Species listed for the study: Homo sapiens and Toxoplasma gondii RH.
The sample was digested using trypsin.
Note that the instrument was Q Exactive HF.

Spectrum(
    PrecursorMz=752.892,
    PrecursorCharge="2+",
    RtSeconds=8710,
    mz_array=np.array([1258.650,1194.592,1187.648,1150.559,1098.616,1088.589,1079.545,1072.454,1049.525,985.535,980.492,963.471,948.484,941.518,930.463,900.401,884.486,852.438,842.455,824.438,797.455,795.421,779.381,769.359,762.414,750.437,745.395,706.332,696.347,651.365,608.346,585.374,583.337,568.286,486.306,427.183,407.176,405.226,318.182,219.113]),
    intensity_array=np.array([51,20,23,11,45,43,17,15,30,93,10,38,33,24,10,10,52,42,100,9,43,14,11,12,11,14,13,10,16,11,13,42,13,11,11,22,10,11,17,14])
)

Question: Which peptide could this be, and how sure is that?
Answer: FVC(+57.02)LTSPDVPTLR 0.90

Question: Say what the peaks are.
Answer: y4 at 486.306 | y5 at 585.374 | y7 at 797.455 | y8 at 884.486 | y9 at 985.535 | y10 at 1098.616 | y11 at 1258.650 | b3 at 407.176
Probably mixed in: AFVVFVPHAVYQK, 2+, precursor 752.92. Ions: b2 at 219.113 | b3 at 318.182 | y5 at 608.346 | y7 at 842.455 | y8 at 941.518 | y9 at 1088.589